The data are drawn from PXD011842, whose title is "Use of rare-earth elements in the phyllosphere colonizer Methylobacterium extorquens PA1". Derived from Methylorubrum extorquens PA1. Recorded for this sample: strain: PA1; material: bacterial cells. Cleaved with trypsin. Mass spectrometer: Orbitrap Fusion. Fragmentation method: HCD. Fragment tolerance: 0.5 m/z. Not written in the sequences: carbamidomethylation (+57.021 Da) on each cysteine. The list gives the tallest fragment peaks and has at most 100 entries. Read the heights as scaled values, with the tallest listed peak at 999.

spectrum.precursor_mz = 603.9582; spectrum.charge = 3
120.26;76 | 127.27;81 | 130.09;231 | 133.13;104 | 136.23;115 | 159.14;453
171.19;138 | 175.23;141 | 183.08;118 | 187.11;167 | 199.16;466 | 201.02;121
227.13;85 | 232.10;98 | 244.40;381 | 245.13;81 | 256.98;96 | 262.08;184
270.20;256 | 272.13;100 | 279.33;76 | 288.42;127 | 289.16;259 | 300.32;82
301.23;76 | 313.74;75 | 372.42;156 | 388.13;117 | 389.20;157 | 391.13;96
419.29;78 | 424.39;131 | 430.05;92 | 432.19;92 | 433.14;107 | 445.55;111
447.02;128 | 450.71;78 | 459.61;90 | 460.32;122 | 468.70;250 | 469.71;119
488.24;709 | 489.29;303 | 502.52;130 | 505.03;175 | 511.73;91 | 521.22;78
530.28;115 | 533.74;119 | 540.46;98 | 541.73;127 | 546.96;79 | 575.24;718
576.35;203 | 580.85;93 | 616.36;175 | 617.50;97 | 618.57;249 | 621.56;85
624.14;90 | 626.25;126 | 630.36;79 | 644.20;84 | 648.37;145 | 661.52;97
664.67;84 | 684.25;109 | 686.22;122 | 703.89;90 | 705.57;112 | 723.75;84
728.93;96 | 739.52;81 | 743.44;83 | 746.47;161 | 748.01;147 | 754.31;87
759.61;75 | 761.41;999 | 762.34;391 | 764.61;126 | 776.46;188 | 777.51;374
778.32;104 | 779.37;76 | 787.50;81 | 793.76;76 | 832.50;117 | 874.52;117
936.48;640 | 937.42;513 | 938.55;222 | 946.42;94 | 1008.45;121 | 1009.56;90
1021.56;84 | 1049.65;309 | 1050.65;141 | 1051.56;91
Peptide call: YSRPEMTAIWSPESR
Match probability: 99%
Mods: none | Calculated mass: 1808.8516 Da | Precursor error: +0.7 ppm | Share of listed intensity explained: 37% | Bond coverage: 8 of 14 | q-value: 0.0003 | Observed mass: 1808.853 Da
Assigned peaks: y1 at 175.23 | y2 at 262.08 | y3 at 391.13 | y4 at 488.24 | y5 at 575.24 | y6 at 761.41 | y7 at 874.52 | b7++ at 433.14 | b8 at 936.48 | b8++ at 468.70 | b9 at 1049.65 | b10++ at 618.57 | b3-H2O at 389.20 | imm(W) at 159.14 | y4 M+1 at 489.29 | y5 M+1 at 576.35 | y6 M+1 at 762.34 | b9 M+1 at 1050.65